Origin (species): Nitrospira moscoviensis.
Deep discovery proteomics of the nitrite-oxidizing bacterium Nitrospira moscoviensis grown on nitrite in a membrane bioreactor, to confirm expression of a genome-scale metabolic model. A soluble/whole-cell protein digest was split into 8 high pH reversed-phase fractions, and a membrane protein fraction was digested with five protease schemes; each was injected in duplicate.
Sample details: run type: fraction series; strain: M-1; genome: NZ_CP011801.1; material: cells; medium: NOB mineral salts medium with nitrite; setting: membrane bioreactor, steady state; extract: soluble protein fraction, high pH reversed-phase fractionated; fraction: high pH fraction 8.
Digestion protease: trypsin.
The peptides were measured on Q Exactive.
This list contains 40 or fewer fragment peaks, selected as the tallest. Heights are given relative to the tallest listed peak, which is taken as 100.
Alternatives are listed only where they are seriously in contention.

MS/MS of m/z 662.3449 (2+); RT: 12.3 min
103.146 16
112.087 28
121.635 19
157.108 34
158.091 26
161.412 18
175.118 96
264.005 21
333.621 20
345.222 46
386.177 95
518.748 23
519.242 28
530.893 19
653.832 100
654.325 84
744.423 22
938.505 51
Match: RNDGHATINGLR, 90%
Chemical formula: C53H90N22O18 | Precursor mass error: -3.8 ppm | Cleavages seen: 5 of 11 | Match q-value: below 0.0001 | Organism: Nitrospira moscoviensis | Residues whose order the peaks leave open: R1-D3, G4-H5, A6-N9
Identified fragments: 112.087: immonium R-NH3, 157.108: y1-H2O, 158.091: y1-NH3, 175.118: y1, 345.222: y3, 386.177: b3, 518.748: b10++, 653.832: prec-NH3++, 744.423: y7, 938.505: y9